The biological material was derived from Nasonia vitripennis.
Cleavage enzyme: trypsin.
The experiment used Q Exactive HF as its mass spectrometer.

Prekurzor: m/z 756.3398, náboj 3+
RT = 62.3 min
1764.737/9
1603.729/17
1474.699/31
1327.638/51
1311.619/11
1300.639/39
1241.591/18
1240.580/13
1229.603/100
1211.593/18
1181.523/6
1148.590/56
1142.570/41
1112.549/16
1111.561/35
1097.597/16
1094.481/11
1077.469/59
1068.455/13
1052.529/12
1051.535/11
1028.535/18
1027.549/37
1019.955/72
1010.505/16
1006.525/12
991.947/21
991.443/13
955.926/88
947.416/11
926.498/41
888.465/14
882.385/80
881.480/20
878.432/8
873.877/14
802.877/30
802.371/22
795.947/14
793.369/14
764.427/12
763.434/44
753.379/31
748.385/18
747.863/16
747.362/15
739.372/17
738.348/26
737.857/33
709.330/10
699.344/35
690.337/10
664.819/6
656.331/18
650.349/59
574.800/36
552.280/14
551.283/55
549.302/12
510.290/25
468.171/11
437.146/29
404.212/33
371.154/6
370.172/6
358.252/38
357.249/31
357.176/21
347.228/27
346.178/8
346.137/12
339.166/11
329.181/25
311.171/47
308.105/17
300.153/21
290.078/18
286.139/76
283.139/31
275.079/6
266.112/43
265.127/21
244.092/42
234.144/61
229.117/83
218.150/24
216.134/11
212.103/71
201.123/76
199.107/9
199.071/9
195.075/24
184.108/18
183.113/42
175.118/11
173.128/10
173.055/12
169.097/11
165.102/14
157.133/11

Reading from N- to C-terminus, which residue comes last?
K, that is, lysine.

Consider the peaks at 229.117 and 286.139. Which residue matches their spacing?
Spacing 57.022 -> glycine (G), residue mass 57.021.

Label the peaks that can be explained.
234.144	y2 +SK
347.228	y3 +L
510.290	y4 +Y
753.379	y6 +NE
881.480	y7 +K
1010.505	y8 +E
1111.561	y9 +T
1327.638	y11 +SE
1474.699	y12 +F
737.857	y12++
1603.729	y13 +E
802.371	y13++
882.385	y14++ +C(cam)
955.926	y15++ +F
991.443	y16++ +A
1019.955	y17++ +G
1077.469	y18++ +D
229.117	b2 +LD
286.139	b3 +G
357.176	b4 +A
216.134	y2-H2O
793.369	y13-H2O++
873.877	y14-NH3++
947.416	y15-NH3++
1068.455	y18-H2O++
339.166	b4-H2O
201.123	a2
329.181	a4
244.092	internal DGA
437.146	internal FC(cam)E
802.877	y13++ M+1
991.947	y16++ M+1

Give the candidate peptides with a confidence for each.
LDGAFC(cam)EFSETEKNEYLSK
Conf.: fairly confident, 90%
Likely co-fragmented peptide: NPASDTYIVFGEAK (2+, m/z 756.37): b2 212.103, y2 218.150, b3 283.139, b4 370.172, y4 404.212, y5 551.283, y6 650.349, y7 763.434, y8 926.498, y9 1027.549, y10 1142.570, y11 1229.603, y12 1300.639